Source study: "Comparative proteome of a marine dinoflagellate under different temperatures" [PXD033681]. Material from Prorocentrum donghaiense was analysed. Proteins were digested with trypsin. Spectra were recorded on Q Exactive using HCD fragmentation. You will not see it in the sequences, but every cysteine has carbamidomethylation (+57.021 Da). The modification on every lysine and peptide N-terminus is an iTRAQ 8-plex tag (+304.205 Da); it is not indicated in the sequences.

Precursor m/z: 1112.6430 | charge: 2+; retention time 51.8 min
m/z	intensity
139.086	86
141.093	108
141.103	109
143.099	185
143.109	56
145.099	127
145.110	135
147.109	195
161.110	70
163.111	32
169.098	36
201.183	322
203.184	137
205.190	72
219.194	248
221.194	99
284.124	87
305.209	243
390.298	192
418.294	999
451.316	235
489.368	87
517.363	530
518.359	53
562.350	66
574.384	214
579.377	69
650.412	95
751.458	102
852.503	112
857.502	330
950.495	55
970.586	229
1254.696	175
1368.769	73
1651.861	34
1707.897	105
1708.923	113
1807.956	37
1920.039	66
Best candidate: LVGPADLPASFTTAQK (confident)
Share of listed intensity explained: 64%
Bond coverage: 10 of 15
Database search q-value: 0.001
From protein: Uncharacterized protein (PCOR1329_LOCUS34931, A0ABN9T2K6)
Measured neutral mass: 2223.271 Da
Order not fixed by the main ion series: P4-D6, P8-F11
Peak annotations: 141.103: int PA-CO | 169.098: int PA | 284.124: int PAD | 305.209: whole tag | 390.298: a1 | 418.294: b1 | 451.316: y1 | 489.368: a2 | 517.363: b2 | 562.350: y2-NH3 | 574.384: b3 | 579.377: y2 | 650.412: y3 | 751.458: y4 | 852.503: y5 | 857.502: b6 | 970.586: b7 | 1254.696: y9 | 1707.897: y14